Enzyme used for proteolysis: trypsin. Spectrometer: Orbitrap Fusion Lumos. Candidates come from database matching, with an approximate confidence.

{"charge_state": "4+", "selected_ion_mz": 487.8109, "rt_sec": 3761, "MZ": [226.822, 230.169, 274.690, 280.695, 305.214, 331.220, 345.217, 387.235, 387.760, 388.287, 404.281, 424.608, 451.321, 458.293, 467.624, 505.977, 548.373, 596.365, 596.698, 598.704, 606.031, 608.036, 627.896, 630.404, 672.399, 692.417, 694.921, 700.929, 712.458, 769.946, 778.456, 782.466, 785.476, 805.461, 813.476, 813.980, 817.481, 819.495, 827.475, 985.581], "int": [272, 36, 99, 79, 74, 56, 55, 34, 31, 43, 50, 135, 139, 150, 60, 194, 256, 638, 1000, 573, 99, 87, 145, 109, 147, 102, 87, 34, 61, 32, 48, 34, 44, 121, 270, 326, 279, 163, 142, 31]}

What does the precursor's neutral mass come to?
Applying (m/z − 1.00728) × 4 yields 1947.214 Da.

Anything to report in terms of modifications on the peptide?
Yes, specifically a TMTpro tag on the N-terminus and a TMTpro tag on K11.

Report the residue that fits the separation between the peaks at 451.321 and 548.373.
The interval measures 97.052 and matches proline (P), residue mass 97.053.

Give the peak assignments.
451.321,y1 +K[+304.2071]
548.373,y2 +P
274.690,y2^2
630.404,y8^2
694.921,y9^2 +E
404.281,b1 +[+304.2071]-V
280.695,b2^2 +R
345.217,b3^2 +E
458.293,b5^2 +IL
424.608,b8^3 +SLR
700.929,b9^2 +E
467.624,b9^3
672.399,b3-NH3
785.476,b4-NH3
627.896,b8-NH3^2
692.417,b9-NH3^2
305.214,cleaved tag

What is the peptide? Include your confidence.
[+304.2071]-VREILSLREPK[+304.2071] (prob. 99%)

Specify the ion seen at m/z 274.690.
m/z 274.690 = y2^2; the last 2 residues (PK), charge 2+.

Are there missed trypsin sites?
No cut occurred after R2 and R8, so the count is 2.

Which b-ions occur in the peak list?
b1, b2, b3, b5, b8 and b9.

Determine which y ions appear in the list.
y1, y2, y8 and y9.